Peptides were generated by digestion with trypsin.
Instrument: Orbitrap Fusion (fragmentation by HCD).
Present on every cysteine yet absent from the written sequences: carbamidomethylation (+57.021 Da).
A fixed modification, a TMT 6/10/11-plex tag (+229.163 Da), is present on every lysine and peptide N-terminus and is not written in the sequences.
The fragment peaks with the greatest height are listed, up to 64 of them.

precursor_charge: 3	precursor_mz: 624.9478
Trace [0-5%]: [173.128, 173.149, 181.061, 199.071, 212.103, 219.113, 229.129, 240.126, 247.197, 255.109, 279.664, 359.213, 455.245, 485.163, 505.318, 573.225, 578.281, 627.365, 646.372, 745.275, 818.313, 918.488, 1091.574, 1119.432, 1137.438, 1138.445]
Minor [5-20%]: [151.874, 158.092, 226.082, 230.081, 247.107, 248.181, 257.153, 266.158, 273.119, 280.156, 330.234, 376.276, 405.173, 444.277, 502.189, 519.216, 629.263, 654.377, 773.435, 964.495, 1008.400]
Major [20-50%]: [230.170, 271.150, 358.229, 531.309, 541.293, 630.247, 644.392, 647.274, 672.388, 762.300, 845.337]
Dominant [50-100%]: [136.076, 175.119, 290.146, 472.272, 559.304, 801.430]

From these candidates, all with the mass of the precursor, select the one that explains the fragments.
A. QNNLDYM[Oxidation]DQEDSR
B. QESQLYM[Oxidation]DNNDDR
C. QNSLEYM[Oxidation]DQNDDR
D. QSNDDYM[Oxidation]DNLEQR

C: QNSLEYM[Oxidation]DQNDDR.

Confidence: firm, 99%
Fragment annotation:
136.076 imm(Y)
158.092 y(1)-NH3+
175.119 y(1)+
230.170 intact tag
273.119 y(2)-NH3+
290.146 y(2)+
330.234 a(1)+
358.229 b(1)+
405.173 y(3)+
444.277 a(2)+
455.245 b(2)-NH3+
472.272 b(2)+
502.189 y(4)-NH3+
519.216 y(4)+
531.309 a(3)+
541.293 b(3)-H2O+
559.304 b(3)+
629.263 y(5)-H2O+
630.247 y(5)-NH3+
644.392 a(4)+
647.274 y(5)+
654.377 b(4)-H2O+
672.388 b(4)+
745.275 y(6)-NH3+
762.300 y(6)+
773.435 a(5)+
801.430 b(5)+
845.337 y(7)-CH4SO+
964.495 b(6)+
1008.400 y(8)-CH4SO+
1137.438 y(9)-CH4SO+
1138.445 y(9)-CH4SO+ M+1